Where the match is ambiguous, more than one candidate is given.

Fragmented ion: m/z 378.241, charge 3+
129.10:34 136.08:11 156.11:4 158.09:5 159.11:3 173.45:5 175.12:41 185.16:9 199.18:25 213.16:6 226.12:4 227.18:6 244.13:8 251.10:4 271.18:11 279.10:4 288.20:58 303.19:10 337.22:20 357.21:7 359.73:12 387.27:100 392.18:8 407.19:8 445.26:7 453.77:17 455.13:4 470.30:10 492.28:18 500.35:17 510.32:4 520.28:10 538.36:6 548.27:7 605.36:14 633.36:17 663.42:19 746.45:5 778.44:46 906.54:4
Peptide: LIKDYLVLR
Probability correct: 0.99
Other contenders: n/a
Mods: none
Formula: C54H93N13O13
Share of listed intensity explained: 79%
Protein: Cytidylate kinase (CLOSTASPAR_05674, C0D8S5)
Location: 200-208
Observed mass: 1131.701 Da
Residues whose order the peaks leave open: none
Annotated peaks:
y1 175.12
y2 288.20
y3 387.27
y4 500.35
y5 663.42
y6 778.44
y7 906.54
y7++ 453.77
y8++ 510.32
b2 227.18
b4 470.30
b5 633.36
b6 746.45
y1-NH3 158.09
y2-NH3 271.18
y7-NH3++ 445.26
a2 199.18
a5 605.36
internal LV-CO 185.16
internal LV 213.16
internal KD 244.13
internal DY-CO 251.10
internal DY 279.10
internal IKD 357.21
internal DYL 392.18
internal KDY 407.19
internal IKDY 520.28
imm(Y) 136.08

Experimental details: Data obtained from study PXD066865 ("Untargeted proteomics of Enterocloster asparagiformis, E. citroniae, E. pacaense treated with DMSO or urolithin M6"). Enzyme used for proteolysis: trypsin. The spectra were recorded on Orbitrap Fusion.